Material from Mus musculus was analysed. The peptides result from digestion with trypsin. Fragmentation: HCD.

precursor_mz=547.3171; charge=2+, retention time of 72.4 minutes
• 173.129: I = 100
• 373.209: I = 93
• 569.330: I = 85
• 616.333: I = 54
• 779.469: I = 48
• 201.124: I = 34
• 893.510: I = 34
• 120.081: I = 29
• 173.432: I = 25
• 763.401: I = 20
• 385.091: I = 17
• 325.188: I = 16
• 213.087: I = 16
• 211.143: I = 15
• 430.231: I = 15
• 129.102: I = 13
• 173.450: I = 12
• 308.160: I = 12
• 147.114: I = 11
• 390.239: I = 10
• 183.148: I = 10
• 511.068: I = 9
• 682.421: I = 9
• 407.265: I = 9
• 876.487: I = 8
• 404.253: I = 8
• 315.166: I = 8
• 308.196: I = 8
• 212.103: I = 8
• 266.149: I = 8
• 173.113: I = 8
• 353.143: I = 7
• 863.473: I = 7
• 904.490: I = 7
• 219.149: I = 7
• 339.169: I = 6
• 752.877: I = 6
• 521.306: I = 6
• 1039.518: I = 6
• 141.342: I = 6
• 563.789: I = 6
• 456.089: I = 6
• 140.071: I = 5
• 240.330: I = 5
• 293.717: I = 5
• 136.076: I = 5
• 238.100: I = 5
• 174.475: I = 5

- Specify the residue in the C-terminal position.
  Lysine [K].

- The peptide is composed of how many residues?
  It has 10 residues.

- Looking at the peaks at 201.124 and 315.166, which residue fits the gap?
  The gap is 114.042, which matches asparagine (N), residue mass 114.043.

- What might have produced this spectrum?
  TVNPLPVPEK
Match confidence: 0.99

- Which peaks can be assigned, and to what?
  y1-18 129.102 | y1 147.114 | a2 173.129 | internal-PL-28 183.148 | b2 201.124 | internal-PL 211.143 | internal-NP 212.103 | internal-PLP 308.196 | b3 315.166 | internal-NPL 325.188 | y3 373.209 | y7(2+) 390.239 | internal-PLPV 407.265 | y5 569.330 | y6 682.421 | y7 779.469 | y8-17 876.487 | y8 893.510